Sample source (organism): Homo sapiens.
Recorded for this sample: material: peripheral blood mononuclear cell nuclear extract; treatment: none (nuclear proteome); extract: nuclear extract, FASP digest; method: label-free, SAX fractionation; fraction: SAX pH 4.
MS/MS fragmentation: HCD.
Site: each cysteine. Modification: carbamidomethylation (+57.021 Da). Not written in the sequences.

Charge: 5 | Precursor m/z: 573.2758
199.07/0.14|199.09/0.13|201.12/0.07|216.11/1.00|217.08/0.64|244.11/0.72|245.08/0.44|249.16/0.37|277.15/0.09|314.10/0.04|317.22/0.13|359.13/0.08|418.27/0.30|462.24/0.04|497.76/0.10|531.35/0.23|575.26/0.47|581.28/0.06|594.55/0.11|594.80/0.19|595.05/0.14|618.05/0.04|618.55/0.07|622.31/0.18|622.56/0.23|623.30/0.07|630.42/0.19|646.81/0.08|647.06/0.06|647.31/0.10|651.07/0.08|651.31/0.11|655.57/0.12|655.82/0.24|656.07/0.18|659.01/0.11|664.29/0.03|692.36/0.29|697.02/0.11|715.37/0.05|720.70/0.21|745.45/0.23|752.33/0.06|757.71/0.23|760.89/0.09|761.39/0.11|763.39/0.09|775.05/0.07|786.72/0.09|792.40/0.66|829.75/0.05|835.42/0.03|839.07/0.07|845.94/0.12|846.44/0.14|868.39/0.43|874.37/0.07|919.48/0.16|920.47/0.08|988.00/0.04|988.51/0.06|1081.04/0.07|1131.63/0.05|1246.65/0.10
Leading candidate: GWDESQANHFAVHHDEEKDVITGLK, probability 0.99
Monoisotopic mass: 2861.3369 Da
Mass error: +2.0 ppm
Share of listed intensity explained: 63%
Bonds covered: 19 of 24
Taxon: Homo sapiens
Fragment annotation: 199.07 = int(ES-H2O), 201.12 = y(4)-NH3++, 216.11 = a(2), 217.08 = int(ES), 244.11 = b(2), 245.08 = int(DE), 317.22 = y(3), 359.13 = b(3), 418.27 = y(4), 531.35 = y(5), 630.42 = y(6), 659.01 = y(17)+++, 692.36 = y(12)++, 697.02 = y(18)+++, 720.70 = y(19)+++, 745.45 = y(7), 760.89 = y(13)++, 761.39 = y(13)++ isotope, 763.39 = y(20)+++, 792.40 = y(21)+++, 835.42 = y(22)+++, 845.94 = y(15)++, 846.44 = y(15)++ isotope, 868.39 = b(23)+++, 919.48 = y(16)++, 988.00 = y(17)++, 988.51 = y(17)++ isotope, 1131.63 = y(10), 1246.65 = y(11)